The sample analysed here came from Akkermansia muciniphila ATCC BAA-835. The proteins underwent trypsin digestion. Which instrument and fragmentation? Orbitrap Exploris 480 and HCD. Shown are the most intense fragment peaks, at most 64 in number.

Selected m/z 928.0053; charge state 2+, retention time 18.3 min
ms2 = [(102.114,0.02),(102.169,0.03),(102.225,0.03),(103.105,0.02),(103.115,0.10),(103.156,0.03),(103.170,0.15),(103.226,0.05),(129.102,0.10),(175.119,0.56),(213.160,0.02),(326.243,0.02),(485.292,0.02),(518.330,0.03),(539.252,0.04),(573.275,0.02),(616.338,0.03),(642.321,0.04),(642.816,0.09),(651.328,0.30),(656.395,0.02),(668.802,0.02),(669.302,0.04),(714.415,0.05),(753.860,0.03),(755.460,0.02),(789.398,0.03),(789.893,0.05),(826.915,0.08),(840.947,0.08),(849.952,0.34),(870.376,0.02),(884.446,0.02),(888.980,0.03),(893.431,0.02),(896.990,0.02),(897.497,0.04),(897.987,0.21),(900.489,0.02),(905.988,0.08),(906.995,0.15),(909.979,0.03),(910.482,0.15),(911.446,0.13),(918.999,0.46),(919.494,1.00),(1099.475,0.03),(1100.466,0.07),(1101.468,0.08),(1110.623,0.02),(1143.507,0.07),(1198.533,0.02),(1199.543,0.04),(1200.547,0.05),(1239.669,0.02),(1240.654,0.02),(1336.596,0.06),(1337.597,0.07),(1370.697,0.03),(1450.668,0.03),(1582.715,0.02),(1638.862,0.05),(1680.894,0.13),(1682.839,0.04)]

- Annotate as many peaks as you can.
  - 175.119: y1
- 213.160: b2
- 326.243: b3
- 485.292: y4
- 616.338: y5
- 642.321: y11-H2O++
- 642.816: y11-NH3++
- 651.328: y11++
- 840.947: b15++
- 884.446: y7-NH3
- 897.497: b8
- 918.999: prec-H2O++
- 919.494: prec-NH3++
- 1110.623: b10
- 1239.669: b11
- 1370.697: b12
- 1680.894: b15

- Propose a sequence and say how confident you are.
  VIIIDQNTGREMPGRR
Estimated confidence: high, 99%

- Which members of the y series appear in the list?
  y1, y4, y5 and y11.

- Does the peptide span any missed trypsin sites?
  The enzyme failed to cut after R10 and R15, giving a count of 2.

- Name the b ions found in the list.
  b2, b3, b8, b10, b11, b12 and b15.

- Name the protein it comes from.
  Protein translocase subunit SecA (secA, B2UPV6), residues 506 to 521.